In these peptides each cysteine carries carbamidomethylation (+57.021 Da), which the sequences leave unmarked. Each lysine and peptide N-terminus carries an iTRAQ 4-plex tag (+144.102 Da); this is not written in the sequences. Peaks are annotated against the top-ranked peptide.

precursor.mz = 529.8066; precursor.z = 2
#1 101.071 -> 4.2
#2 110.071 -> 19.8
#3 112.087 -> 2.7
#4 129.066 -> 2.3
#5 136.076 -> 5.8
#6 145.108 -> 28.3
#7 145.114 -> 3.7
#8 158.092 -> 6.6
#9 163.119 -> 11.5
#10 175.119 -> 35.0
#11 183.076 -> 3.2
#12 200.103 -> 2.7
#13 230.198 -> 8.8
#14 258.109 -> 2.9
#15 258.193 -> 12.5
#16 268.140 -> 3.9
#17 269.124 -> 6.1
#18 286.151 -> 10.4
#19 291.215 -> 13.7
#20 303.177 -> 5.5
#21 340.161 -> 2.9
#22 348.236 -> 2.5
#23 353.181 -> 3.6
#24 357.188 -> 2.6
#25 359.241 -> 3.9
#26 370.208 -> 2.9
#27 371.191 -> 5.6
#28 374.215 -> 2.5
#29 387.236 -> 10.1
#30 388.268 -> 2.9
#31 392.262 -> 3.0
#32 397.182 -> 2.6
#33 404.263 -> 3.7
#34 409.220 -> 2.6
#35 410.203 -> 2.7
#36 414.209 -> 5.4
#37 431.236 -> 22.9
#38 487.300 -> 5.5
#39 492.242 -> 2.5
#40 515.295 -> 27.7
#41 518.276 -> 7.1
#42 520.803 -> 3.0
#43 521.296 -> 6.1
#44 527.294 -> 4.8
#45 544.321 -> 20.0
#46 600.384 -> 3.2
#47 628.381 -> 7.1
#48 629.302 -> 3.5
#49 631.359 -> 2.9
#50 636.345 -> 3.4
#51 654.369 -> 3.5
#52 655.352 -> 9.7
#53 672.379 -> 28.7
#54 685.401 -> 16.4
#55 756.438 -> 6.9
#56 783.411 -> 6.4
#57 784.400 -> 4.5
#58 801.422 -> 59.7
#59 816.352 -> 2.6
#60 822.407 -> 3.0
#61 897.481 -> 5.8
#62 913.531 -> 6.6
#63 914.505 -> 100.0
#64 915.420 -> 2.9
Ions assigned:
mz,ion
175.119,y1 +R
303.177,y2 +Q
374.215,y3 +A
431.236,y4 +G
544.321,y5 +L
672.379,y6 +Q
801.422,y7 +E
258.193,b1 +L
387.236,b2 +E
515.295,b3 +Q
628.381,b4 +L
685.401,b5 +G
756.438,b6 +A
158.092,y1-NH3
286.151,y2-NH3
357.188,y3-NH3
414.209,y4-NH3
527.294,y5-NH3
655.352,y6-NH3
783.411,y7-H2O
784.400,y7-NH3
230.198,a1
359.241,a2
487.300,a3
600.384,a4
520.803,precursor-H2O 2+
521.296,precursor-NH3 2+
129.066,int(GA)
200.103,int(AQ)
258.109,int(EQ)
353.181,int(EQL-H2O)
370.208,int(QLGA)
371.191,int(EQL)
101.071,immonium Q
112.087,immonium R-NH3
145.108,tag ion
Best candidate: LEQLGAQR
Match confidence: very strong, 99%
PTMs: only the fixed ones
Chemical formula: C42[13C]3H79N14[15N]O14
Monoisotopic mass: 1057.6002 Da
Precursor mass error: -1.5 ppm
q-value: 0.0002
Protein match: NADPH--cytochrome P450 reductase (Por, P37040)
Species: Mus musculus
Residues whose order the peaks leave open: none

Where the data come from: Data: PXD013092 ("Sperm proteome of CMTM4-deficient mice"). Taxonomy: Mus musculus. The sample: material: sperm; itraq mix: Cmtm4 knockout and wild type. Digest: trypsin. Data were collected on Q Exactive.